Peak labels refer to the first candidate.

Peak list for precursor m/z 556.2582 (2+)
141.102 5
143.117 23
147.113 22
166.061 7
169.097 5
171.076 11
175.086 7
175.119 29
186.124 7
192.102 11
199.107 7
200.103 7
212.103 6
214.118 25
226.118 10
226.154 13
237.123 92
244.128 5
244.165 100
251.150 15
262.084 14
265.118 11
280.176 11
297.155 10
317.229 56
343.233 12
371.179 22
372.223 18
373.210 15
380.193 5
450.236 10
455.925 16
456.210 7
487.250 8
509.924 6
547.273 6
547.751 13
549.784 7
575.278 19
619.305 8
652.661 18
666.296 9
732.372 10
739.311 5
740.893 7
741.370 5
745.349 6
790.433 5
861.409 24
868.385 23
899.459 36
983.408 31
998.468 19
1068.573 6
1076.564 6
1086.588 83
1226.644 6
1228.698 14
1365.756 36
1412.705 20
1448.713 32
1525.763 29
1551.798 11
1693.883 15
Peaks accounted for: {"147.113": "y1 +K", "373.210": "y3 +PE", "487.250": "y4 +N", "868.385": "y7 +SYM", "983.408": "y8 +N(deam)", "244.128": "b2 +KN(deam)", "739.311": "b6", "226.118": "b2-H2O", "547.751": "parent-NH3(2+)"}
Putative IDs:
  KN(deam)SYMNPEK [70%]
  other [30%]

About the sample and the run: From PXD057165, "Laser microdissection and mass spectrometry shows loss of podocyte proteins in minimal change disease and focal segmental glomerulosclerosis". Derived from Homo sapiens. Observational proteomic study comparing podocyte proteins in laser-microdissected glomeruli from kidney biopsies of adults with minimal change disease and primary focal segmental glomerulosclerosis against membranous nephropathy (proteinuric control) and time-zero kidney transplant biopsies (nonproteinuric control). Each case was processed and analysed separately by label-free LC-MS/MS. The sample: material: kidney glomeruli (laser-microdissected, FFPE biopsy); clinical group: membranous nephropathy. Cleavage enzyme: trypsin. Acquisition instrument: Q Exactive.